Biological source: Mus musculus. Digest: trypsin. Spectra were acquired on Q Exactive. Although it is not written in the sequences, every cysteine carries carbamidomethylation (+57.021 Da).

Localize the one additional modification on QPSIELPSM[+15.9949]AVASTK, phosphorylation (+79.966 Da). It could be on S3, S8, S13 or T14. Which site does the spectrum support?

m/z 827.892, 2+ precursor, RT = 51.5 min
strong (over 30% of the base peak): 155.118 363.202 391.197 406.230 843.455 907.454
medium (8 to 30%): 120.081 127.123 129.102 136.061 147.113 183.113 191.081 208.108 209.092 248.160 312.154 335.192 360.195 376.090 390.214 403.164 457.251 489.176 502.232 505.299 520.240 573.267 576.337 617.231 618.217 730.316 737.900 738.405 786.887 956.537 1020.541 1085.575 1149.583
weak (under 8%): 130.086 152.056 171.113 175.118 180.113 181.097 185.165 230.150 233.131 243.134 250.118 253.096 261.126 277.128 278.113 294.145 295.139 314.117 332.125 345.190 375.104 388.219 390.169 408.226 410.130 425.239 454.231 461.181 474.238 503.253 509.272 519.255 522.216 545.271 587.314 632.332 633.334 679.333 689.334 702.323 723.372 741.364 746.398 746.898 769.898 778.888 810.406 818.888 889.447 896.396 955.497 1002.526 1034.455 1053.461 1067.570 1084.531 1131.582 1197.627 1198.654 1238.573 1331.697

When tested against y9 at 907.454, y10 at 1020.541 and y11 at 1149.583, the placement at S3 holds and the placement at S8 does not. Fits S3, not S13: y3 at 335.192, y4 at 406.230 and y9 at 907.454. When tested against y3 at 335.192, y4 at 406.230 and y9 at 907.454, the placement at S3 holds and the placement at T14 does not. Assigned site S3: QPS[+79.9663]IELPSM[+15.9949]AVASTK.

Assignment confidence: secure, 99%
Peak labels: y1 147.113 | y2 248.160 | y3 335.192 | y4 406.230 | y5 505.299 | y6 576.337 | y7 723.372 | y8 810.406 | y9 907.454 | y9(2+) 454.231 | y10 1020.541 | y11 1149.583 | y1-18 129.102 | y1-17 130.086 | y2-18 230.150 | y4-18 388.219 | y9-64 843.455 | y9-18 889.447 | y10-64 956.537 | y10-18 1002.526 | y11-18 1131.582 | y13-98 1331.697 | b2-18 208.108 | b2-17 209.092 | b3-98 295.139 | b3-18 375.104 | b3-17 376.090 | b4-98 408.226 | b4-17 489.176 | b5-18 617.231 | b5-17 618.217 | b6-18 730.316 | prec-18(2+) 818.888 | internal PSM[+15.9949]-18 314.117 | internal PSM[+15.9949] 332.125 | internal PSM[+15.9949]A 403.164 | internal S[+79.9663]IE 410.130 | internal PSM[+15.9949]AV 502.232 | internal PSM[+15.9949]AVA 573.267